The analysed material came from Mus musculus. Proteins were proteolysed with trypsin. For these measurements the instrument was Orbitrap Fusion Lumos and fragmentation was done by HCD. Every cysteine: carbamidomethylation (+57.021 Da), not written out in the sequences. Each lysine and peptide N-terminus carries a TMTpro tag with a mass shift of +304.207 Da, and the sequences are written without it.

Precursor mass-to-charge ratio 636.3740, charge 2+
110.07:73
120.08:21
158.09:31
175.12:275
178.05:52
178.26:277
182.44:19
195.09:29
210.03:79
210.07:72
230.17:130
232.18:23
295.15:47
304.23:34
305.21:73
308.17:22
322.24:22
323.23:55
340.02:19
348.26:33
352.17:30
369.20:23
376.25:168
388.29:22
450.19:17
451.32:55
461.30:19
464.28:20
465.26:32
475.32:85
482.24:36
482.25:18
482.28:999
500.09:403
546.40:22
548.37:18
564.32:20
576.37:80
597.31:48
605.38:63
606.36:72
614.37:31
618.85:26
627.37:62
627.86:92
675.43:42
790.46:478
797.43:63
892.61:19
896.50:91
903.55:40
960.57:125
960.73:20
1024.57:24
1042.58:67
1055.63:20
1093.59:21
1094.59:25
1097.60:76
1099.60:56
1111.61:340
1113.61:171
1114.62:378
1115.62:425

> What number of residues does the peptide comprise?
It contains 9 residues.

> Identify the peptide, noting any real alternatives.
AVTVDLGHR [high]

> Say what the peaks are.
y(4) = 482.28, b(5) = 790.46, y(1) = 175.12, b(1) = 376.25, b(7) = 960.57, prec-NH3^2 = 627.86, y(8) = 896.50, b(2) = 475.32, b(3) = 576.37, imm H = 110.07, cleaved tag = 305.21, y(7) = 797.43, prec-H2O^2 = 627.37, y(5) = 597.31, y(2)-NH3 = 295.15, b(4) = 675.43, b(6) = 903.55, a(1) = 348.26, y(4)-NH3 = 465.26, y(1)-NH3 = 158.09, y(3)-NH3 = 352.17, int(GH) = 195.09, y(3) = 369.20, int(LGH) = 308.17, y(4)-H2O = 464.28, a(3) = 548.37

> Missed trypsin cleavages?
None present.

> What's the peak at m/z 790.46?
The ion observed at m/z 790.46 is b(5). It represents the first 5 residues (AVTVD), charge 1+.

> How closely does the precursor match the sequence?
Since the calculated m/z is 636.3732, the error works out to +1.3 ppm.